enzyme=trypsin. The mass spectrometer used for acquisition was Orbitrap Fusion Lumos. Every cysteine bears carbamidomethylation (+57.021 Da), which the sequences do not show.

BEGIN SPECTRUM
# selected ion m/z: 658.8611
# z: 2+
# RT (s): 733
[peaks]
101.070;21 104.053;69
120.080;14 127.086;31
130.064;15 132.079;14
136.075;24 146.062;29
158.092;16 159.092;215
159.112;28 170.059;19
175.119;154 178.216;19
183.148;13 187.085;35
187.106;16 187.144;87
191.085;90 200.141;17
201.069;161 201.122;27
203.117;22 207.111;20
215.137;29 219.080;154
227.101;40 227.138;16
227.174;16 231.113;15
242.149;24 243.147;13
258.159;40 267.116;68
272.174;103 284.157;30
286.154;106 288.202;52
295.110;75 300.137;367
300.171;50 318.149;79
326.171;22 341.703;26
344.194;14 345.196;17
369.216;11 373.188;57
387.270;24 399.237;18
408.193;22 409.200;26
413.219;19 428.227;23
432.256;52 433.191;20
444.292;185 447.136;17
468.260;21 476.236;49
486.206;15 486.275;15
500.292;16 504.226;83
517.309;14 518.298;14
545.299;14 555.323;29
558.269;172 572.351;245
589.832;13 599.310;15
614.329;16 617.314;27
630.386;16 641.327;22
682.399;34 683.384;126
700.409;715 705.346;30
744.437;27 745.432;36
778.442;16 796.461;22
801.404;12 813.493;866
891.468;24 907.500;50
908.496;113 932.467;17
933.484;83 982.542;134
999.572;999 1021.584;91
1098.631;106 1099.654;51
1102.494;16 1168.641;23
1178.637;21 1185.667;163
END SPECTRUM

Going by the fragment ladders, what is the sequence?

With a charge of 2+, the precursor at m/z 658.8611 amounts to 1315.708 Da as a neutral molecule.

Series: y; read from: C-terminus; start: water plus a proton (19.018):
y1 175.119: +156.101 = R
y2 288.202: +113.083 = L/I
y3 387.270: +99.068 = V
y4 444.292: +57.022 = G
y5 572.351: +128.059 = Q
y6 700.409: +128.058 = Q
y7 813.493: +113.084 = L/I
y8 999.572: +186.079 = W
y9 1098.631: +99.059 = V
y10 1185.667: +87.036 = S
Gap from the last y ion to MH+: 131.05 = M

b ions: N-terminus first, starting mass one proton (1.007):
b2 219.080: +218.073 = a gap that may be A + M(+15.99), or M + S (this step gives no order)
b3 318.149: +99.069 = V
b4 504.226: +186.077 = W
b5 617.314: +113.088 = L/I

The peptide MSVWLQQGVLR is the match, with a theoretical mass of 1315.707 Da. Telling L from I takes more than these masses.

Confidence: 0.99
Marked peaks:
101.070: Imm-Q
104.053: Imm-M
158.092: y1-NH3
159.092: Imm-W
159.112: SV-CO internal
175.119: y1
187.106: SV internal
191.085: a2
201.069: b2-H2O
219.080: b2
242.149: LQ internal
258.159: VW-CO internal
272.174: WL-CO internal
286.154: VW internal
288.202: y2
300.137: b3-H2O
300.171: WL internal
318.149: b3
373.188: SVW internal
387.270: y3
399.237: VWL internal
428.227: WLQ internal
444.292: y4
500.292: y8²⁺
504.226: b4
555.323: y5-NH3
572.351: y5
617.314: b5
683.384: y6-NH3
700.409: y6
796.461: y7-NH3
813.493: y7
982.542: y8-NH3
999.572: y8
1098.631: y9
1168.641: y10-NH3
1185.667: y10